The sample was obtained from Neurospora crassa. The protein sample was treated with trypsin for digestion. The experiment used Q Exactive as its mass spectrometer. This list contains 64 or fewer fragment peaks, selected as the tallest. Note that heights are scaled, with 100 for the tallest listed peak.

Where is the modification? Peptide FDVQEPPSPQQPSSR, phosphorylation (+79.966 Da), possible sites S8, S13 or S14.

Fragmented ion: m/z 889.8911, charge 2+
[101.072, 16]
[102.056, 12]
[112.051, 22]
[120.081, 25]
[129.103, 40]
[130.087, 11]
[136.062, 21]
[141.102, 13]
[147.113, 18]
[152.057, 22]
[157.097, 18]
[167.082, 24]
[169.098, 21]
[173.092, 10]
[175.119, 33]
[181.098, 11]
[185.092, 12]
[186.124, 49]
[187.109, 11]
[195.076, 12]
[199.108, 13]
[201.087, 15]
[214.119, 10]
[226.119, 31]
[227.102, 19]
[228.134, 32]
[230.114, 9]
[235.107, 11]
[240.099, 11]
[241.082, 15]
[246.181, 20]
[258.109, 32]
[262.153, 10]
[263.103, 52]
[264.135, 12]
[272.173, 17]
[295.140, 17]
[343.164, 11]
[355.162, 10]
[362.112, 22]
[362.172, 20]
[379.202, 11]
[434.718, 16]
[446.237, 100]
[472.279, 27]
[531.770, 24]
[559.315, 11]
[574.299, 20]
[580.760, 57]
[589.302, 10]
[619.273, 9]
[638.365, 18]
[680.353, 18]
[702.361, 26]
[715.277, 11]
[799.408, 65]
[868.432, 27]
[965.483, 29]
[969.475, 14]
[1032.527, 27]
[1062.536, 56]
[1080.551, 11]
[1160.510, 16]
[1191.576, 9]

The site is S8, and the peptide is written FDVQEPPS[Phospho]PQQPSSR. When tested against y4 at 446.237, y6 at 702.361 and y7 at 799.408, the placement at S8 holds and the placement at S13 does not. Ion evidence (y4 at 446.237, y6 at 702.361 and y7 at 799.408) fits S8, not S14.

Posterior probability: 99%
Fragment annotation: {"Imm-Q": 101.072, "Imm-E": 102.056, "Imm-F": 120.081, "int(PS-CO)": 157.097, "int(PS-H2O)": 167.082, "y1": 175.119, "int(PS)": 185.092, "int(EP-CO)": 199.108, "int(PQ)": 226.119, "int(EP)": 227.102, "int(VQ)": 228.134, "int(QE-CO)": 230.114, "a2": 235.107, "int(QE-H2O)": 240.099, "int(QE)": 258.109, "y2": 262.153, "b2": 263.103, "int(DVQ)": 343.164, "int(QEP)": 355.162, "int(PPS[Phospho])": 362.112, "b3": 362.172, "y8-H3PO4++": 434.718, "y4": 446.237, "y10-H3PO4++": 531.770, "y5": 574.299, "y10++": 580.760, "b5": 619.273, "y6": 702.361, "y7": 799.408, "y8-H3PO4": 868.432, "y9-H3PO4": 965.483, "y10-H3PO4": 1062.536, "y10": 1160.510, "y11-H3PO4": 1191.576}